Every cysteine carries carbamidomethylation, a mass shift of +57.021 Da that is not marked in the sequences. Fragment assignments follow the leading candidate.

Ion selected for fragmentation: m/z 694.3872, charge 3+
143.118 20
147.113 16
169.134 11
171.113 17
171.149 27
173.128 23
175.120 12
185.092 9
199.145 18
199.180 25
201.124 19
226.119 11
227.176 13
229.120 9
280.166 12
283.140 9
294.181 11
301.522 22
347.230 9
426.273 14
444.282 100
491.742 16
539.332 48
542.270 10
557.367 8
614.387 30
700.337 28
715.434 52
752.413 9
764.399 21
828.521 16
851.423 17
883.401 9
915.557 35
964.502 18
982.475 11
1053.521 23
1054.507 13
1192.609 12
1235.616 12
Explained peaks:
- a(2), 143.118
- y(1), 147.113
- b(2), 171.113
- internal LS-CO, 173.128
- internal PS, 185.092
- internal LS, 201.124
- internal PQ, 226.119
- internal PQG, 283.140
- y(3), 347.230
- y(4)-H2O, 426.273
- y(4), 444.282
- b(10)(2+), 491.742
- b(5), 542.270
- y(5), 557.367
- y(6), 614.387
- b(7), 700.337
- y(7), 715.434
- y(8), 828.521
- y(9), 915.557
- b(10), 982.475
- b(11), 1053.521
- b(13)-H2O, 1235.616
Hits:
1) AVAYHGTPQGALSITGLPSLK (confidence 99%)
Modified residues: none
Calculated mass: 2080.1317 Da
Explained intensity: 61%
Cleavages seen: 13 of 20
Order taken from the database: A1-V2, A3-H5, G6-T7, P8-G10, S19-L20

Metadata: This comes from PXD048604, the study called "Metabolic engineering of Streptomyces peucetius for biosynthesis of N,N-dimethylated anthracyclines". The sample analysed here came from Streptomyces peucetius subsp. caesius. The proteins had been digested by trypsin. Recorded with HCD fragmentation (instrument: Q Exactive HF).